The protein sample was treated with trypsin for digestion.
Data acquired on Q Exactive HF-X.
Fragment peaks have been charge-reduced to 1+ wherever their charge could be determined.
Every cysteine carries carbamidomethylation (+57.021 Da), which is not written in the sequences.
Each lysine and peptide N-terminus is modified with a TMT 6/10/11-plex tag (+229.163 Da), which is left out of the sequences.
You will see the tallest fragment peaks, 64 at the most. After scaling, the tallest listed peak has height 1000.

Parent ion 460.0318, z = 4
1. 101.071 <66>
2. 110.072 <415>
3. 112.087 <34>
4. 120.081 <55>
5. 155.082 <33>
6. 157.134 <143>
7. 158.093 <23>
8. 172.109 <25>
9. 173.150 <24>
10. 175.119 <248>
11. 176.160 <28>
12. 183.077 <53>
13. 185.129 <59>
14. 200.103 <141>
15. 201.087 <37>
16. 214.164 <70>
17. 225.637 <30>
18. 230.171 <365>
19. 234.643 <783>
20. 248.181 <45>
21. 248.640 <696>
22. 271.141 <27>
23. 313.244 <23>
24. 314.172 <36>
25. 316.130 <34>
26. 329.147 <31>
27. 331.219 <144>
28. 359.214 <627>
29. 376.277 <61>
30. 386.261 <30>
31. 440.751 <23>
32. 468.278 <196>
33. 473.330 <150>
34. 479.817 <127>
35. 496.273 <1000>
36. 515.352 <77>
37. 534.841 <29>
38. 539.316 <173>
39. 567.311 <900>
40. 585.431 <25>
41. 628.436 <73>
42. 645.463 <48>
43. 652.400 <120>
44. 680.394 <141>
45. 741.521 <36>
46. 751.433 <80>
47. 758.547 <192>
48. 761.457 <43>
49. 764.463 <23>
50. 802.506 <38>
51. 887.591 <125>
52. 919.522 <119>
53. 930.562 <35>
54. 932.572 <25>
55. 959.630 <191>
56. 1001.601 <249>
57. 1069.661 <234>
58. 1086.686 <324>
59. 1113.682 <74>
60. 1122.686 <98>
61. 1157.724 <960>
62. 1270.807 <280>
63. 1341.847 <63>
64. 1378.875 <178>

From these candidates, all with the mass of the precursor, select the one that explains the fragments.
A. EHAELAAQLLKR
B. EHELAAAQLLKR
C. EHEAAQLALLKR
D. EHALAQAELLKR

Best fit: D
Matching b and y ions: 9 for A, 7 for B, 7 for C and 15 for D.

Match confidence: 99%
Peaks accounted for:
  101.071 Imm-Q
  110.072 Imm-H
  112.087 Imm-R-17
  157.134 internal AL-28
  158.093 y1-17
  172.109 internal AQ-28
  175.119 y1
  183.077 internal AE-18
  185.129 internal AL
  200.103 internal AQ
  201.087 internal AE
  230.171 cleaved tag
  248.640 b2^2
  271.141 internal AQA
  314.172 internal AEL
  329.147 internal QAE
  331.219 a1
  359.214 b1
  468.278 a2
  479.817 y6^2
  496.273 b2
  515.352 y2-17
  534.841 y7-18^2
  539.316 a3
  567.311 b3
  628.436 y3-17
  645.463 y3
  652.400 a4
  680.394 b4
  741.521 y4-17
  751.433 b5
  758.547 y4
  887.591 y5
  1069.661 y7-17
  1086.686 y7
  1157.724 y8
  1270.807 y9
  1341.847 y10